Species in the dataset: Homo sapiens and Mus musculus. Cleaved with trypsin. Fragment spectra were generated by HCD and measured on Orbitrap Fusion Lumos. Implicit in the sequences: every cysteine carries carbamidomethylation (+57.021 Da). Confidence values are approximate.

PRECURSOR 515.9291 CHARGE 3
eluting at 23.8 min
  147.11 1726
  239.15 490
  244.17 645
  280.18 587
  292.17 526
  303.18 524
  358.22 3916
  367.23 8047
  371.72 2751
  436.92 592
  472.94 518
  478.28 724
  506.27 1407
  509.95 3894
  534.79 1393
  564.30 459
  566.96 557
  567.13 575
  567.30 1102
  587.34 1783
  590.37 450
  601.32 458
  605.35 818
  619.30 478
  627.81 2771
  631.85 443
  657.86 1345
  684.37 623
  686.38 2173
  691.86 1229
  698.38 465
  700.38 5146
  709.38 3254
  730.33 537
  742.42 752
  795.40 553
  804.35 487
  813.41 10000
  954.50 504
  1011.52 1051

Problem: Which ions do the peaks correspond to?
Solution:
147.11 y1
742.42 y5
371.72 y5++
954.50 y7
1011.52 y8
506.27 y8++
627.81 y10++
691.86 y11++
292.17 b2
804.35 b7
619.30 y10-NH3++

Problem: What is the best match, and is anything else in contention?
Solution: {"YKNEGPDYRLYK": "99%"}

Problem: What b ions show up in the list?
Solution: b2 and b7.

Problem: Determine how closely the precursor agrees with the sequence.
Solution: The m/z should be 515.9281 in theory, so the error is +2.0 ppm.

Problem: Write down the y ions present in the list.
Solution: y1, y5, y7, y8, y10 and y11.